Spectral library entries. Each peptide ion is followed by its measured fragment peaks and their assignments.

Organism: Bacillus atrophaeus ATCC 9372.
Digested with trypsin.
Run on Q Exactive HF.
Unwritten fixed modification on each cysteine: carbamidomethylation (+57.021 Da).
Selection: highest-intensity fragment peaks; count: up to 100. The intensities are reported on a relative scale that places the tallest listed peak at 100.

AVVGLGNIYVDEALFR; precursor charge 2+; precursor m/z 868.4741
120.081	18	imm F
123.443	4	?
129.102	14	internal-VG-CO
130.086	5	?
136.075	12	imm Y
143.117	21	a2
157.096	5	internal-VG
171.112	29	b2
175.119	15	y1
183.113	5	?
193.097	5	?
200.139	5	internal-NI-CO
211.180	5	?
225.159	7	?
228.134	7	internal-NI
242.150	8	?
270.181	9	b3
272.171	5	?
284.160	7	?
285.156	9	internal-LGN
299.204	5	a4
299.585	4	?
322.187	7	y2
327.201	23	b4
341.217	12	?
395.267	6	?
398.240	7	internal-LGNI
412.289	8	?
424.217	10	?
435.266	5	y3
497.307	5	b6
506.308	10	y4
534.458	4	?
537.303	5	?
594.325	7	b7-NH3
635.349	27	y5
724.436	6	b8
724.865	5	?
750.375	24	y6
849.444	33	y7
853.440	6	?
871.472	5	?
901.353	6	?
934.427	5	?
1012.507	100	y8
1125.596	25	y9
1239.615	23	?
1279.621	7	y11-NH3
1296.658	70	y11
1409.715	9	?
1466.759	26	y13
1565.816	8	y14
1566.794	7	?
Probability correct: 99%

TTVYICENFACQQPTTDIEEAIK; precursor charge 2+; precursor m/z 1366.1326
206.340	6	?
240.318	5	?
260.199	8	y2
284.161	17	b3-H2O
285.834	6	?
302.173	11	b3
303.428	10	?
415.182	7	internal-PTTD
421.210	7	?
437.240	7	a4
447.232	17	b4-H2O
460.278	12	y4
465.237	18	b4
567.628	5	?
578.320	10	b5
589.320	11	y5
594.300	10	?
622.230	7	?
627.038	6	?
657.301	7	?
681.339	10	?
702.407	12	y6
714.617	6	?
809.387	8	?
817.435	9	y7
857.390	14	?
940.428	10	?
946.403	8	?
1116.576	100	y10
1128.492	11	b9
1163.528	7	?
1226.599	9	?
1227.620	17	y11-NH3
1244.633	12	y11
1348.683	11	?
1355.665	12	y12-NH3
1372.698	9	y12
1532.714	24	y13
1603.756	29	y14
1604.733	26	?
1750.817	13	y15
1864.894	10	y16
1865.859	10	?
2153.976	13	y18
2154.948	15	?
Probability correct: 99%

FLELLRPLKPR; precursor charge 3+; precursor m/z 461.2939
103.054	1	?
112.087	2	imm R-NH3
119.085	1	?
120.081	67	imm F
129.102	2	?
149.045	1	?
157.108	1	y1-H2O
167.054	1	?
175.118	4	y1
185.164	2	?
215.138	3	internal-LE-CO
233.164	36	a2
243.133	3	internal-LE
253.165	1	?
255.145	2	y2-NH3
261.159	8	b2
272.171	3	y2
305.705	2	y5^2+
341.018	3	?
359.028	24	?
383.754	1	y6^2+
390.201	1	b3
429.087	13	?
440.296	7	y7^2+
445.118	2	?
488.327	2	y8-NH3^2+
496.839	22	y8^2+
512.318	3	internal-ELLR
531.348	1	?
531.845	1	?
543.842	2	?
552.358	8	y9-H2O^2+
552.849	13	y9-NH3^2+
561.360	100	y9^2+
608.896	1	y10-H2O^2+
609.391	3	y10-NH3^2+
610.301	1	?
610.403	11	y5
617.785	2	?
617.902	39	y10^2+
622.887	1	?
749.474	2	y6-NH3
850.546	3	?
862.553	1	y7-NH3
965.607	2	?
Probability correct: 99%